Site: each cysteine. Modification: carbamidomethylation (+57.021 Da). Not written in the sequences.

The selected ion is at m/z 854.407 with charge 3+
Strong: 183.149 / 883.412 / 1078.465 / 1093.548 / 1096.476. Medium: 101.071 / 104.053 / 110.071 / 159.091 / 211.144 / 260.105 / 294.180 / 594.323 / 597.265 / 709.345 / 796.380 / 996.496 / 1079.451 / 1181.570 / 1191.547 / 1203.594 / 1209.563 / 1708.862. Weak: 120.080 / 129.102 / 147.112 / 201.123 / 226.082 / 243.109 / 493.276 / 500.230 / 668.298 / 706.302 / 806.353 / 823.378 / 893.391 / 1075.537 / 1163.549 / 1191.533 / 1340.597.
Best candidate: QNWASHVSADLMQPLSSDTAQFK
Est. probability: 0.99
Formula: C111H169N31O37S; Cleavages seen: 14 of 22; Precursor neutral mass: 2560.199 Da; Residues whose order the peaks leave open: Q1-N2, W3-V7, S8-D10, A20-Q21
Peak assignments: y1 = 147.11, y2 = 294.18, y4 = 493.28, y5 = 594.32, y6 = 709.35, y7 = 796.38, y8 = 883.41, y9 = 996.50, y10 = 1093.55, b2 = 243.11, b7 = 823.38, b10 = 1096.48, b11 = 1209.56, b12 = 1340.60, y1-H2O = 129.10, y10-H2O = 1075.54, y11-H2O = 1203.59, b2-NH3 = 226.08, b6-H2O = 706.30, b7-NH3 = 806.35, b8-NH3 = 893.39, b10-H2O = 1078.47, b10-NH3 = 1079.45, b11-H2O = 1191.55, a1 = 101.07, a11 = 1181.57, int PL-CO = 183.15, int LS = 201.12, int PL = 211.14, int MQ = 260.11, int PLSSD = 500.23, immonium M = 104.05, immonium H = 110.07, immonium F = 120.08, immonium W = 159.09

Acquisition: The digest was prepared with trypsin. For these measurements the instrument was Q Exactive. Multiply charged fragments may be listed at their singly charged m/z, since the data were charge-deconvoluted.